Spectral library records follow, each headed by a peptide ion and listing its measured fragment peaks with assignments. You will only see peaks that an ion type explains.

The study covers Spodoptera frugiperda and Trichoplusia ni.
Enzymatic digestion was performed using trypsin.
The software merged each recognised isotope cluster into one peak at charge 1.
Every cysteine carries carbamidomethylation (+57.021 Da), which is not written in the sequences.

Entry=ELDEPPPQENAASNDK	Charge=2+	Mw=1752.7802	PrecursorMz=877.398
147.110;5 y1,
167.118;3 internal PP-CO,
195.113;5 internal PP,
215.139;14 a2,
225.123;12 b2-H2O,
226.119;4 internal PQ,
227.103;7 internal EP,
243.134;3 b2,
245.077;18 internal DE,
262.140;5 y2,
340.151;16 b3-H2O,
342.129;10 internal DEP,
358.160;6 b3,
376.184;3 y3,
463.215;7 y4,
534.252;5 y5,
549.269;3 internal PPPQE,
605.289;3 y6,
637.294;3 internal PPQENA,
719.333;6 y7,
848.375;6 y8,
976.435;3 y9,
1056.462;6 y10-NH3,
1073.486;44 y10,
1153.515;6 y11-NH3,
1170.539;100 y11,
1250.574;5 y12-NH3,
1267.592;83 y12
//
Estimated confidence: almost certain

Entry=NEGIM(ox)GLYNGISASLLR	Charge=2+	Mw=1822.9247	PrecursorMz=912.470
136.076;12 Imm-Y,
143.118;12 internal GI-CO,
171.113;20 internal GI,
175.119;40 y1,
205.064;10 internal M(ox)G,
216.098;10 a2,
244.093;57 b2,
301.114;54 b3,
318.148;100 internal GIM(ox),
414.199;10 b4,
646.389;32 y6,
816.497;31 y8,
930.540;46 y9,
1093.600;90 y10,
1206.681;10 y11,
1263.706;75 y12,
1346.738;45 y13-CH4SO,
1410.744;16 y13
//
Estimated confidence: almost certain

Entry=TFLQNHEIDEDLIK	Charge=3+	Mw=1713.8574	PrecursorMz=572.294
110.072;17 Imm-H,
120.081;39 Imm-F,
129.102;20 y1-H2O,
130.086;20 y1-NH3,
147.113;33 y1,
215.139;10 internal EI-CO,
221.128;100 a2,
225.123;8 internal EI-H2O,
242.150;33 internal LQ,
243.133;11 internal EI,
249.123;14 b2,
260.197;13 y2,
845.460;8 y7,
974.509;7 y8,
1111.567;9 y9,
1225.607;8 y10,
1336.641;7 y11-NH3,
1466.751;10 y12
//
Estimated confidence: almost certain